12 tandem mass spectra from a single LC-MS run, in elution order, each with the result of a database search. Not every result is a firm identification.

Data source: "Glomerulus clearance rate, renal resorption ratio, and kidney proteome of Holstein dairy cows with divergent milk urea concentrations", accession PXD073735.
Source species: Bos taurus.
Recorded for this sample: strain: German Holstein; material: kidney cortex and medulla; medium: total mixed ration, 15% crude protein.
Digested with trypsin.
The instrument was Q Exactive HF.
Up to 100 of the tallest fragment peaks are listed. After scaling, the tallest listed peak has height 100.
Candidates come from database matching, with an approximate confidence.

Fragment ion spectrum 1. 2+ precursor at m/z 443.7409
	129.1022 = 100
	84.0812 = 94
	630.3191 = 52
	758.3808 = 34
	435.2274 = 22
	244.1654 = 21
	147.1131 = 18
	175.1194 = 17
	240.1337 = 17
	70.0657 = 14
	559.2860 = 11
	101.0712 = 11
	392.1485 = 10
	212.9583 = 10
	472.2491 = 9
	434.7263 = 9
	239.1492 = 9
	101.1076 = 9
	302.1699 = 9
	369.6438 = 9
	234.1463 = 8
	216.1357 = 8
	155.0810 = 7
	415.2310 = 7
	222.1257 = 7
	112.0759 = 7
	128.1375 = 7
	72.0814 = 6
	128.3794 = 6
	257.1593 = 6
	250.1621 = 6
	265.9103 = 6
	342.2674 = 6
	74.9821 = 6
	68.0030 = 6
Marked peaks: 175.12: y1; 559.29: y5; 630.32: y6; 758.38: y7; 257.16: b2; 415.23: b4; 472.25: b5; 239.15: b2-H2O; 240.13: b2-NH3; 101.11: a1; 435.23: prec-NH3++; 70.07: Imm-P; 84.08: Imm-K-NH3; 101.07: Imm-Q
Peptide call: KQASGPE(me)R
Posterior probability: 85%
Alternatives: another sequence or form [15%]
Intensity explained: 53%
Bond coverage: 6 of 7
Protein's organism: Bos taurus

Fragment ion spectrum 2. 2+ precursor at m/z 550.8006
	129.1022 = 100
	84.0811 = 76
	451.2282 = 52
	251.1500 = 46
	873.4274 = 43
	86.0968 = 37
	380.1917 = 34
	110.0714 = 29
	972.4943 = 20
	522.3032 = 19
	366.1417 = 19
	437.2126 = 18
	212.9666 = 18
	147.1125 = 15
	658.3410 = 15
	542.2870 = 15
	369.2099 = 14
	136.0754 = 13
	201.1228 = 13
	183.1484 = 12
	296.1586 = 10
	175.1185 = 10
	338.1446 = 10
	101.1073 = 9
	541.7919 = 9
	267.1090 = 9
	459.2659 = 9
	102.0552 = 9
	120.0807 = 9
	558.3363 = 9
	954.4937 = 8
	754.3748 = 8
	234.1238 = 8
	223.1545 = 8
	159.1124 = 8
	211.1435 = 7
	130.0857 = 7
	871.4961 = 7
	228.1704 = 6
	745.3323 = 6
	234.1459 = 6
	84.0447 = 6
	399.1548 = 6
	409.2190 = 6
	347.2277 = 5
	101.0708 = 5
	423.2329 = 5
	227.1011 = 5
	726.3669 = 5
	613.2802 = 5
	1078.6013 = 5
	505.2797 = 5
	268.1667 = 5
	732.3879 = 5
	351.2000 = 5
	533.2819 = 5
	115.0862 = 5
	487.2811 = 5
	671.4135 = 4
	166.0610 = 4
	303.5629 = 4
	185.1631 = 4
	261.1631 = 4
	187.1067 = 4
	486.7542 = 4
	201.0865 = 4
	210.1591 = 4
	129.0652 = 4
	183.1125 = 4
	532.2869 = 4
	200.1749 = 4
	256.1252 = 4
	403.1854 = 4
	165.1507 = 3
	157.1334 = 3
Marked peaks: 147.11: y1; 234.15: y2; 347.23: y3; 613.28: y5; 726.37: y6; 873.43: y7; 437.21: y7++; 972.49: y8; 486.75: y8++; 228.17: b2; 754.37: b6; 954.49: b8; 129.10: y1-H2O; 130.09: y1-NH3; 210.16: b2-H2O; 211.14: b2-NH3; 101.11: a1; 200.17: a2; 541.79: prec-H2O++; 542.29: prec-NH3++; 84.08: Imm-K-NH3; 86.10: Imm-L/I; 120.08: Imm-F
Peptide call: KVFIEDISK, carrying a sodium ion in place of a proton (+21.982 Da) at an undetermined site
Posterior probability: 90%
Protein's organism: Bos taurus

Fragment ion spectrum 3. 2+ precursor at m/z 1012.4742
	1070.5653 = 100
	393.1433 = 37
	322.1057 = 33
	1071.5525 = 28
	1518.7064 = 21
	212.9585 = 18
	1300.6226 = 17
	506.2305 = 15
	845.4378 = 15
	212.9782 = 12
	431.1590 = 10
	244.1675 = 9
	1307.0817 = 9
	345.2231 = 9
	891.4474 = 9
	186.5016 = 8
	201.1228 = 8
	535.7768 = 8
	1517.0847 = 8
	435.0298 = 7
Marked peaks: 345.22: y3; 845.44: y8; 1070.57: y11; 535.78: y11++; 1518.71: y15; 322.11: b3; 393.14: b4; 506.23: b5
Peptide call: C(triox)IGAIAM(ox)TEPGAGSDLQGIR
Posterior probability: 40%
Alternatives: another sequence or form [60%]

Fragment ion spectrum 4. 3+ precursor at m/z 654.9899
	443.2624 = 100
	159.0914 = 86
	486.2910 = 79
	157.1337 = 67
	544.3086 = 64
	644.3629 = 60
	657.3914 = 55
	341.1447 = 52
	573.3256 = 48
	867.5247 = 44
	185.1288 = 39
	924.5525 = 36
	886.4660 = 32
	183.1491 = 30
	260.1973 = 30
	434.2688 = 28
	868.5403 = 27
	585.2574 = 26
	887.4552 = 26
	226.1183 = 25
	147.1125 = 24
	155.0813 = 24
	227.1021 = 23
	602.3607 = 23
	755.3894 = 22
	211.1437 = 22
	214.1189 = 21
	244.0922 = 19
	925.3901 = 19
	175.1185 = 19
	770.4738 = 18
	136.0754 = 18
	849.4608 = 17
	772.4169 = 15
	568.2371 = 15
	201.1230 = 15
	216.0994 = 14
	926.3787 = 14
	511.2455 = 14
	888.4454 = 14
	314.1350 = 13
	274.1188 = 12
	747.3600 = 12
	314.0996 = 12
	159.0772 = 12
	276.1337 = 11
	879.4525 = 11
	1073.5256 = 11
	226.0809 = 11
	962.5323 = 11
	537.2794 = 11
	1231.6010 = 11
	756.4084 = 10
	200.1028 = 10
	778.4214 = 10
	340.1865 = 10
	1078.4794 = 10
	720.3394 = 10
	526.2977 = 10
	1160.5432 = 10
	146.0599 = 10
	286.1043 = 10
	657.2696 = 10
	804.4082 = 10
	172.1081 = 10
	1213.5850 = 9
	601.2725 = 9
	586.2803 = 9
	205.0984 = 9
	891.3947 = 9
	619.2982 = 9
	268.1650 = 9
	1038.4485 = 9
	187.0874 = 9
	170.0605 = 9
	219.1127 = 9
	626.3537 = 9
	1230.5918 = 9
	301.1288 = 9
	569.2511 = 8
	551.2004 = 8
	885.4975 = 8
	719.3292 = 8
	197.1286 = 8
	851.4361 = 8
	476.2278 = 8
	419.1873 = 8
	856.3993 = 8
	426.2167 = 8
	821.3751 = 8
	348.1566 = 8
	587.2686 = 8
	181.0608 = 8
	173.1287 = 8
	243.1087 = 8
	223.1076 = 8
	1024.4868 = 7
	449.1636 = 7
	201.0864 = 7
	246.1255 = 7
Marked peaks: 147.11: y1; 260.20: y2; 486.29: y4; 573.33: y5; 644.36: y6; 772.42: y7; 887.46: y8; 1073.53: y9; 1160.54: y10; 1231.60: y11; 185.13: b2; 626.35: y6-H2O; 755.39: y7-NH3; 1213.59: y11-H2O; 157.13: a2; 314.14: int(SPE); 340.19: int(PEI); 159.09: Imm-W
Peptide call: ALSQGFQASWN(deam)QASPEIK
Posterior probability: 95%
Intensity explained: 30%
Bond coverage: 11 of 17
Protein's organism: Bos taurus

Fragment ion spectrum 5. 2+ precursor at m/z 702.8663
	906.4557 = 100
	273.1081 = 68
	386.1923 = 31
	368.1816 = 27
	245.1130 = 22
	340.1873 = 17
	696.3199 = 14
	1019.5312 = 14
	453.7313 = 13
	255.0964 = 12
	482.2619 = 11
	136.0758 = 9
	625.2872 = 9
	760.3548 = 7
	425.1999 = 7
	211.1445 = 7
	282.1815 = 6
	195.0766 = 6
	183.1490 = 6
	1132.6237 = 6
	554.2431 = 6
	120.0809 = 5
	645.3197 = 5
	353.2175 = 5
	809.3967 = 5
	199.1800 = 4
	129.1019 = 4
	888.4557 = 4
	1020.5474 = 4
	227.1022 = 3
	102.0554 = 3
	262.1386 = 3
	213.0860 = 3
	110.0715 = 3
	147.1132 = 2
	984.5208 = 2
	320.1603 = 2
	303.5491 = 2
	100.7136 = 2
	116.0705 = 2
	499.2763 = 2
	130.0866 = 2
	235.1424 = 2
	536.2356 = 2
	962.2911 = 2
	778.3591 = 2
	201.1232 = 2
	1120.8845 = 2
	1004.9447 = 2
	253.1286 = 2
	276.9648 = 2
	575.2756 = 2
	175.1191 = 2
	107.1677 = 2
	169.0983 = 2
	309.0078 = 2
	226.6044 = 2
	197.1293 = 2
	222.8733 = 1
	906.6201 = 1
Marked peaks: 147.11: y1; 262.14: y2; 425.20: y3; 554.24: y4; 625.29: y5; 696.32: y6; 809.40: y7; 906.46: y8; 453.73: y8++; 1019.53: y9; 1132.62: y10; 273.11: b2; 386.19: b3; 499.28: b4; 129.10: y1-H2O; 130.09: y1-NH3; 536.24: y4-H2O; 888.46: y8-H2O; 255.10: b2-H2O; 368.18: b3-H2O; 116.07: a1; 245.11: a2; 183.15: int(IP-CO); 211.14: int(IP); 282.18: int(PLA); 353.22: int(PLAA); 482.26: int(PLAAE); 645.32: int(PLAAEY); 102.06: Imm-E; 136.08: Imm-Y
Peptide call: E(me)EIIPLAAEYDK
Posterior probability: 45%
Alternatives: EE(me)IIPLAAEYDK [45%]
The peaks do not settle the modification site.
Protein's organism: Bos taurus

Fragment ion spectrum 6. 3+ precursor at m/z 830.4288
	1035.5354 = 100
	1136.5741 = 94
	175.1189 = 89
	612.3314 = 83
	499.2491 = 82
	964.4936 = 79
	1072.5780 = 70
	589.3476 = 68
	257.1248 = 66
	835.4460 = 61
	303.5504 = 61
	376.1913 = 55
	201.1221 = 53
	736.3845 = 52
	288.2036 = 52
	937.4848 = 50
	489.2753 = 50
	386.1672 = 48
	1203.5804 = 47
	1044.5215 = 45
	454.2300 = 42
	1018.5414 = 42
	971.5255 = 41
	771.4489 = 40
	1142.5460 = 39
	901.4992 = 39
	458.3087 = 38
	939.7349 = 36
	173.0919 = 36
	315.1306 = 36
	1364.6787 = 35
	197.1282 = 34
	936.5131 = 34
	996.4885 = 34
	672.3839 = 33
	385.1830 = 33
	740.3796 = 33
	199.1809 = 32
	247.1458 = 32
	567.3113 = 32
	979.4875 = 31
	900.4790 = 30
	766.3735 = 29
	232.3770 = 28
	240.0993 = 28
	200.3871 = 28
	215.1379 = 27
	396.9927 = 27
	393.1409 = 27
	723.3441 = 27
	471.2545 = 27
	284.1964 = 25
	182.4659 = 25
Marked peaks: 175.12: y1; 288.20: y2; 458.31: y4; 589.35: y5; 736.38: y6; 835.45: y7; 964.49: y8; 1035.54: y9; 1136.57: y10; 257.12: b3; 386.17: b4; 499.25: b5; 612.33: b6; 740.38: b7; 672.38: y6-CH4SO; 771.45: y7-CH4SO; 1072.58: y10-CH4SO; 240.10: b3-NH3; 979.49: b9-NH3; 471.25: a5; 173.09: int(TA); 197.13: int(IT-H2O); 215.14: int(IT); 284.20: int(GIL); 315.13: int(GQE); 385.18: int(QQQ)
Peptide call: AGQELLQQQQGGITAEVM(ox)MGILR isolated at M+2
Posterior probability: 95%
Intensity explained: 57%
Bond coverage: 14 of 22
Protein's organism: Bos taurus

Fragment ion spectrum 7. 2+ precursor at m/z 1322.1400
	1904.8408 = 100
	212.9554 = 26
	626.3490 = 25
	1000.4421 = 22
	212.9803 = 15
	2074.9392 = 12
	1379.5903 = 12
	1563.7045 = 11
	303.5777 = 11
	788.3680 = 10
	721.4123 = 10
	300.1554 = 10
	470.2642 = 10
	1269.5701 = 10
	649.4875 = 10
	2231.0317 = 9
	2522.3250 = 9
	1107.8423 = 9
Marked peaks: 788.37: y7; 1000.44: y9; 1379.59: y12; 1563.70: y14; 1904.84: y17; 2074.94: y19; 2231.03: y21; 300.16: b3; 470.26: b5; 626.35: b7; 721.41: b8-H2O
Peptide call: EVALGVGIPEDAIFTMPDRGEC(pam)VPG
Posterior probability: 90%
Intensity explained: 72%
Bond coverage: 10 of 24

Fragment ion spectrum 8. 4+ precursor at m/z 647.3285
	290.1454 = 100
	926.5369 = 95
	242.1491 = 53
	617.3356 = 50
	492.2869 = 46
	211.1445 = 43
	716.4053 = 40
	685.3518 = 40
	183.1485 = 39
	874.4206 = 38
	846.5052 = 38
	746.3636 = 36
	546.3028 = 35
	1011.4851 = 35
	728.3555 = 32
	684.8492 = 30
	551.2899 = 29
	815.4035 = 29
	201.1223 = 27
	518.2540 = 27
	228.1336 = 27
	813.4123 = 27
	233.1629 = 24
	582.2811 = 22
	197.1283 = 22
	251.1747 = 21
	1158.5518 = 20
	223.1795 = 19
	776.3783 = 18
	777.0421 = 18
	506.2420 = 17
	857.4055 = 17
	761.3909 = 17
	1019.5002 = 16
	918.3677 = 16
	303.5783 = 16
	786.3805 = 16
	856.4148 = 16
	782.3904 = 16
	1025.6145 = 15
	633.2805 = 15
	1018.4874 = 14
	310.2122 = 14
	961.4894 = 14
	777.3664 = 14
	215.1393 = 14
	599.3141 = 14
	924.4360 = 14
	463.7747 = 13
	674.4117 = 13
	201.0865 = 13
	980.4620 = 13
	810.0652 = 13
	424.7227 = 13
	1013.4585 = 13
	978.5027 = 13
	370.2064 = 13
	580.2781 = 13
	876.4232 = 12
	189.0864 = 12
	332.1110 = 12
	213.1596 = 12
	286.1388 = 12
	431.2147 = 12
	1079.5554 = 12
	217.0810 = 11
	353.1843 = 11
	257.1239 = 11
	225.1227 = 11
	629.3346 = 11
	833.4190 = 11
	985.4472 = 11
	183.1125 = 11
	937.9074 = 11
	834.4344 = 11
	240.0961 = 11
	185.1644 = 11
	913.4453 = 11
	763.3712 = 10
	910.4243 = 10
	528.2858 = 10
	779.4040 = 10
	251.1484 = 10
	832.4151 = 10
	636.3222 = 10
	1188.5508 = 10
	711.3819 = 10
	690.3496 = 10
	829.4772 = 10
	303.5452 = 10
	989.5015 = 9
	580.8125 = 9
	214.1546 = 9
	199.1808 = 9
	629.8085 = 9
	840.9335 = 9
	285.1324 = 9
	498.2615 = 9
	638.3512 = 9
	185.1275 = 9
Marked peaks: none made
Peptide call: no confident match

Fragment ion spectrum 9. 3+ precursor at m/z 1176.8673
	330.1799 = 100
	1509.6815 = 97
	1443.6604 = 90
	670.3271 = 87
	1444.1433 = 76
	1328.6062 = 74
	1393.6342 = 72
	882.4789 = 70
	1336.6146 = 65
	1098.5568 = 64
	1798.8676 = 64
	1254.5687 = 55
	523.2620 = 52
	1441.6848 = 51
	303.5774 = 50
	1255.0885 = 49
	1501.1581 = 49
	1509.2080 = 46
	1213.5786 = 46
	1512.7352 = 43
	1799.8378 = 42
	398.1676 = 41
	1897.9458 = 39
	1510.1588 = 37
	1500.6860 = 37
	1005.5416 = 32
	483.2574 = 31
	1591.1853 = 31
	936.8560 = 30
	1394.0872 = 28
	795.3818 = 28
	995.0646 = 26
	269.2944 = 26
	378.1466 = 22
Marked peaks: 523.26: y4; 670.33: y5; 882.48: y7; 1098.56: y9; 1213.58: y10; 1328.61: y11; 1441.68: y12; 1512.74: y13; 1798.87: y17; 1897.95: y18; 1254.57: y24++; 1393.63: y26++; 1444.14: y27++; 1509.68: y28++; 1591.19: y29++; 1500.69: y28-H2O++; 1501.16: y28-NH3++; 330.18: b3-H2O; 398.17: int(SFY)
Peptide call: ISFYMTN(deam)YGEEGTHVGSAAALDDTDLVFGQYR
Posterior probability: 45%
Alternatives: another sequence or form [55%]

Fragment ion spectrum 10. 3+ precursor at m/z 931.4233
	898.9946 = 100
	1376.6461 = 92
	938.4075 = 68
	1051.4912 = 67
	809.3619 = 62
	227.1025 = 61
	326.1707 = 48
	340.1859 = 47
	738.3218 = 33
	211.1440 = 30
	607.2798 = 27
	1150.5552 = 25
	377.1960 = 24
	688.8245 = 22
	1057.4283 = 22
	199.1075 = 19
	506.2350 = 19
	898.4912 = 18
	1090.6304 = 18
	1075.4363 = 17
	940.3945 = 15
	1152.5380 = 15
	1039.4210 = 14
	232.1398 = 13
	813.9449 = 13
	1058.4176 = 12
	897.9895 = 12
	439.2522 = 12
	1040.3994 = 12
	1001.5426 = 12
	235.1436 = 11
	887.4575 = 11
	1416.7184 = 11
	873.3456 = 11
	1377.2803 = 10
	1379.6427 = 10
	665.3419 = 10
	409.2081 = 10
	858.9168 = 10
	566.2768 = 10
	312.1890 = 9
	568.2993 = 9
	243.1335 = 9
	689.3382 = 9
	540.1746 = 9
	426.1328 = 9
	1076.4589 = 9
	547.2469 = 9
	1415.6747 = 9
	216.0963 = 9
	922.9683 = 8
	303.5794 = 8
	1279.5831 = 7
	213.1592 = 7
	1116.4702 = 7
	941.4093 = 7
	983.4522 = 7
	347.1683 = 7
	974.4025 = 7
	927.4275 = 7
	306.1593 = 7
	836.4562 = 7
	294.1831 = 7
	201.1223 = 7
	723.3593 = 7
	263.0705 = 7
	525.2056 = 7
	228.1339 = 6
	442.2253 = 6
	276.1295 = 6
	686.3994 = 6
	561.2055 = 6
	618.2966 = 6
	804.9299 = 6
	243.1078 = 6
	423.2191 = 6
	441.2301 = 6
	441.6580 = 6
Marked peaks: 306.16: y2; 377.20: y3; 506.24: y4; 607.28: y5; 738.32: y6; 809.36: y7; 938.41: y8; 1051.49: y9; 1150.56: y10; 1279.58: y11; 1376.65: y12; 688.82: y12++; 525.21: b4; 873.35: b7; 974.40: b8; 1075.44: b9; 1057.43: b9-H2O; 1058.42: b9-NH3; 235.14: a2; 199.11: int(TP); 211.14: int(PL); 213.16: int(VI); 227.10: int(EP); 243.13: int(LE); 263.07: int(M(ox)D); 312.19: int(TPL); 326.17: int(PEV); 340.19: int(PLE); 426.13: int(YM(ox)D); 439.25: int(PEVI); 441.23: int(TPLE); 540.17: int(M(ox)DYN); 566.28: int(PLEPE); 568.30: int(PEVIE)
Peptide call: VYM(ox)DYNATTPLEPEVIEAMTEAMR isolated at M+2
Posterior probability: 98%
Intensity explained: 63%
Bond coverage: 15 of 23
Protein's organism: Bos taurus

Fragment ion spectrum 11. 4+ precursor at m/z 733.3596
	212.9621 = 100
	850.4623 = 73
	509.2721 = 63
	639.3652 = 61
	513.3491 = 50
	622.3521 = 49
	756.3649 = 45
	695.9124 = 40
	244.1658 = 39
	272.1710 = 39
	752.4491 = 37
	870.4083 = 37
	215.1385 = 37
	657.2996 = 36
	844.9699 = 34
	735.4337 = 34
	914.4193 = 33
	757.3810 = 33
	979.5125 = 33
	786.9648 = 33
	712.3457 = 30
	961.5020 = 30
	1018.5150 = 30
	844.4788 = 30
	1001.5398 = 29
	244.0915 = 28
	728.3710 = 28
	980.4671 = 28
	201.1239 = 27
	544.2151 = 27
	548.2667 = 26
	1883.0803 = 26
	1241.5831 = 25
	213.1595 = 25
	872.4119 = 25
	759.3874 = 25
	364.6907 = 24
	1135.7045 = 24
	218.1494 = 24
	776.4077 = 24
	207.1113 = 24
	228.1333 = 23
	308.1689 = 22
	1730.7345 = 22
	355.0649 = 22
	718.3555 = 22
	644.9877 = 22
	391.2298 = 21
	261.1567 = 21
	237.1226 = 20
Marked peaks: 218.15: y2; 509.27: y4; 622.35: y5; 735.43: y6; 850.46: y7; 544.22: b5; 657.30: b6; 756.36: b7; 870.41: b8; 1241.58: b11; 201.12: y2-NH3; 961.50: y8-NH3; 728.37: a7
Peptide call: NPNAM(ox)LVNLEEC(pam)LASTYQDILYQAK isolated at M+2
Posterior probability: 85%
Alternatives: another sequence or form [15%]
Intensity explained: 30%
Bond coverage: 10 of 24
Protein's organism: Bos taurus

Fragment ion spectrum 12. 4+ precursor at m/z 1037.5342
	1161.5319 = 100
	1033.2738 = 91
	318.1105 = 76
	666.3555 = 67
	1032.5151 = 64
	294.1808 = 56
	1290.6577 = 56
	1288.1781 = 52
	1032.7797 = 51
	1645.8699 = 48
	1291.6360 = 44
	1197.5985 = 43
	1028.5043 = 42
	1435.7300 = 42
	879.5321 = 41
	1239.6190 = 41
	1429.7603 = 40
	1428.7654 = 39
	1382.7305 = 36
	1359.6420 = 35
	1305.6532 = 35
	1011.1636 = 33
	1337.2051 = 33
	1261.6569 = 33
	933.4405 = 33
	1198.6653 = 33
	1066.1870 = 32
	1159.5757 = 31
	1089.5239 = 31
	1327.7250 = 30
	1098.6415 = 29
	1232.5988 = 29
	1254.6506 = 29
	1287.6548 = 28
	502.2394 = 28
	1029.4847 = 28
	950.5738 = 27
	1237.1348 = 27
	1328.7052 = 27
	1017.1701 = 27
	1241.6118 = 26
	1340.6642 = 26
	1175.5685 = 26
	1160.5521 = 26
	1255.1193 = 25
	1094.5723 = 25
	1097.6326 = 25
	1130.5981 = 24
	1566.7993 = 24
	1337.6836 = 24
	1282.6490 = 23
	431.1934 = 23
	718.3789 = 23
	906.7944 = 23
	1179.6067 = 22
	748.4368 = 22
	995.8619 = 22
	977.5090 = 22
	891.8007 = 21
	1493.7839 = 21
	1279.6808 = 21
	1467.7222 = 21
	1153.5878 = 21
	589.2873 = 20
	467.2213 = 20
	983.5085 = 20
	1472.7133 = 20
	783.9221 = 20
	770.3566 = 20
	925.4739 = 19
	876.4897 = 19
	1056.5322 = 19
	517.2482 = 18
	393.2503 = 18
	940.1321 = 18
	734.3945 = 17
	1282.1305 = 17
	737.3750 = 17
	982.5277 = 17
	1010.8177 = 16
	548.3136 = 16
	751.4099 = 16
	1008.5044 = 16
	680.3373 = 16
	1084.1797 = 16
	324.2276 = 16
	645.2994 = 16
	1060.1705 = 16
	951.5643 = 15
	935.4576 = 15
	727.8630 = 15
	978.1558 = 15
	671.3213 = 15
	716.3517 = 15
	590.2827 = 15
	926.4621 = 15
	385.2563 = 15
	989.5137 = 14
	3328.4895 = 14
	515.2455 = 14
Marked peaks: 294.18: y2; 393.25: y3; 879.53: y7; 950.57: y8; 1097.63: y9; 1198.67: y10; 1327.73: y11; 1428.77: y12; 1094.57: y19++; 1237.13: y22++; 1287.65: y23++; 1337.21: y24++; 891.80: y24+++; 1305.65: y35+++; 502.24: b4; 770.36: b7; 933.44: b8; 467.22: b8++; 1161.53: b10; 1359.64: b12; 1472.71: b13; 1290.66: b24++; 940.13: b26+++; 1089.52: b30+++; 1159.58: b32+++; 1328.71: y24-NH3++; 1435.73: y26-NH3++; 671.32: b12-H2O++; 727.86: b13-H2O++; 1175.57: b22-H2O++; 1232.60: b23-NH3++; 1282.13: b24-NH3++; 1032.52: prec-H2O++++; 1032.78: prec-NH3++++; 324.23: int(PIL); 1098.64: y9 isotope; 1429.76: y12 isotope
Peptide call: VMDRPGNYVEPTIVTGLDHDASIVHTETFAPILYVFK isolated at M+2
Posterior probability: 99%
Intensity explained: 43%
Bond coverage: 20 of 36
Protein's organism: Bos taurus